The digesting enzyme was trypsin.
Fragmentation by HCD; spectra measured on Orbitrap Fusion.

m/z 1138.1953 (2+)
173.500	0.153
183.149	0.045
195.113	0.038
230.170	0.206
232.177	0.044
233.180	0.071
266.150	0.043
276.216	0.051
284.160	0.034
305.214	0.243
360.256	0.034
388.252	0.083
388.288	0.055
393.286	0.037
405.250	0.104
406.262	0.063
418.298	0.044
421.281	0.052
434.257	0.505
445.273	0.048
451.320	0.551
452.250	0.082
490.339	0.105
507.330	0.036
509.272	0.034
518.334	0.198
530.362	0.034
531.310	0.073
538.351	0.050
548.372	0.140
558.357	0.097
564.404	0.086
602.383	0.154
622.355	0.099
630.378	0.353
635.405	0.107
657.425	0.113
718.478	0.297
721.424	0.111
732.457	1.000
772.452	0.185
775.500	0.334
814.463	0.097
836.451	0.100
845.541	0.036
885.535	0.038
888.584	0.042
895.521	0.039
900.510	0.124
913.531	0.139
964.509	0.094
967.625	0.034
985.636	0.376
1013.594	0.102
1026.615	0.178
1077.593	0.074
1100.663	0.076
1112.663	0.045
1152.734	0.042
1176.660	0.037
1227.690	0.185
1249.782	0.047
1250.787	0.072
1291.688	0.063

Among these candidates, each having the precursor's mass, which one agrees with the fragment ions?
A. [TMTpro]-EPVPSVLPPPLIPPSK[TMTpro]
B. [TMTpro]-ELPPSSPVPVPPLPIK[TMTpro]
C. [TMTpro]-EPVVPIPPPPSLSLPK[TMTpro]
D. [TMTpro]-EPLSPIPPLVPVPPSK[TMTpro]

The answer is A, [TMTpro]-EPVPSVLPPPLIPPSK[TMTpro]. Matching b and y ions: 13 for A, 3 for B, 5 for C and 6 for D.

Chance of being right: 99%
Explained peaks: int PP (195.113), int VPS-H2O (266.150), int VPS (284.160), tag ion (305.214), int LPPP (405.250), a1 (406.262), int PPLI (421.281), b1 (434.257), y1 (451.320), int PPPLI (518.334), b2 (531.310), y2 (538.351), a3 (602.383), b3 (630.378), y3 (635.405), y4 (732.457), b5 (814.463), y5 (845.541), a6 (885.535), b6-H2O (895.521), b6 (913.531), b7 (1026.615), y8 (1152.734), y9 (1249.782), y9 isotope (1250.787)
Probable co-eluting peptide: [TMTpro]-M[Oxidation]GLVDQLVDPLGPGIK[TMTpro], charge 2, m/z 1138.66; its peaks: b2 (509.272), y2 (564.404), b3 (622.355), y4 (718.478), b4 (721.424), y5 (775.500), b5 (836.451), y6 (888.584), b6 (964.509), y7 (985.636), b7 (1077.593), y8 (1100.663), b8 (1176.660), b9 (1291.688)